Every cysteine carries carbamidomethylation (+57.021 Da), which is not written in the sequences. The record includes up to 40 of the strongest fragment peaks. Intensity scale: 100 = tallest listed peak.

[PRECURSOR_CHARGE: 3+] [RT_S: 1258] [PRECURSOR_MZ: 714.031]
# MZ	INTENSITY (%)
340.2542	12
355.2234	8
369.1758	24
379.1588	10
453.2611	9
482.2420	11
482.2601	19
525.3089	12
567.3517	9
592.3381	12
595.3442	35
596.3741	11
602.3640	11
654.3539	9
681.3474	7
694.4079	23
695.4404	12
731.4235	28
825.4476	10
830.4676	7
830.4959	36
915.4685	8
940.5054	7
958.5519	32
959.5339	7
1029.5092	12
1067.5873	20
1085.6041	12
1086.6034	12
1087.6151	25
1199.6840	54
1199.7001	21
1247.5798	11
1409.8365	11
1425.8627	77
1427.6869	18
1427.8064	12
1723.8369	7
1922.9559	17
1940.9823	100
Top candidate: AQPGDVILVMSNGGFEGIHAK (fairly confident)
Mods: none
Elemental formula: C94H150N26O29S
Calculated monoisotopic mass: 2139.0783 Da
Explained intensity: 33%
Bond coverage: 8 of 20
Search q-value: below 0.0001
Organism: Akkermansia muciniphila
Measured neutral mass: 2139.071 Da
Stretches of unproven order: A1-Q2, P3-I7, L8-V9, M10-S11, G13-F15, G17-H19, A20-K21
Interpreted peaks: 369.1758 is internal PGDV, 482.2601 is internal PGDVI, 525.3089 is y5, 595.3442 is internal PGDVIL, 654.3539 is y6, 681.3474 is b7, 915.4685 is y9, 1029.5092 is y10, 1247.5798 is y12, 1922.9559 is b19, 1940.9823 is y19
Likely co-fragmented peptide: IILQQVQTELLK/2 at m/z 713.44, with 596.3741 is b5, 695.4404 is b6, 731.4235 is y6, 830.4959 is y7, 958.5519 is y8, 1199.7001 is y10

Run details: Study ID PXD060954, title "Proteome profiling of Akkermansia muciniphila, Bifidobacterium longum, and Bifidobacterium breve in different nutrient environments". The biological material was derived from Akkermansia muciniphila ATCC BAA-835. Recorded for this sample: strain: ATCC BAA-835; treatment: monoculture; medium: BHI base medium; material: cell pellet; time: 24 h. Protease used: trypsin. These spectra were measured on timsTOF Pro.